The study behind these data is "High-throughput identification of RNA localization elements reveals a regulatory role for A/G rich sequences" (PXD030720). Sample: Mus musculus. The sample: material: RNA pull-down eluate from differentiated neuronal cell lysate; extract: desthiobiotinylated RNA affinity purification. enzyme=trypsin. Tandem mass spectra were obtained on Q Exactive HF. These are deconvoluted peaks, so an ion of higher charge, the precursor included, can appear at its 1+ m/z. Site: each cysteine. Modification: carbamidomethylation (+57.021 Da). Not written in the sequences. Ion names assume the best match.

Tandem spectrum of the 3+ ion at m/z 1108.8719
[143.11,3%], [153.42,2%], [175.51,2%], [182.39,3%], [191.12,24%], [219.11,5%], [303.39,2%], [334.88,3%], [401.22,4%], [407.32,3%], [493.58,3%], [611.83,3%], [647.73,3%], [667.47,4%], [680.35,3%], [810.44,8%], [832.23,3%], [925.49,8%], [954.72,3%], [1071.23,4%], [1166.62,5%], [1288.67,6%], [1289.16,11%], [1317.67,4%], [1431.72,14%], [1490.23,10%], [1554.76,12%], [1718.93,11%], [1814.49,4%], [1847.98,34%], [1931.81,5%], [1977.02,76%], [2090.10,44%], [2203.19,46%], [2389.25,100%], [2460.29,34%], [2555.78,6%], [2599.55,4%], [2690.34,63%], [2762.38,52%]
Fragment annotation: 401.22 is y(3) +PER; 810.44 is y(7); 1718.93 is y(16); 1847.98 is y(17) +E; 1977.02 is y(18) +E; 2090.10 is y(19) +I; 2203.19 is y(20) +L; 1166.62 is y(21)^2 +E; 2389.25 is y(22) +G; 2460.29 is y(23) +A; 2690.34 is y(25) +DD; 1431.72 is y(27)^2 +TA; 219.11 is b(2) +AF; 191.12 is a(2)
Leading candidate: AFEDTADDAGELIEERPPFPAATAPLAQPER
Estimated probability: 90%
Mods: none
Precursor mass error: -0.2 ppm
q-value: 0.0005
Taxon: Mus musculus
Observed mass: 3323.594 Da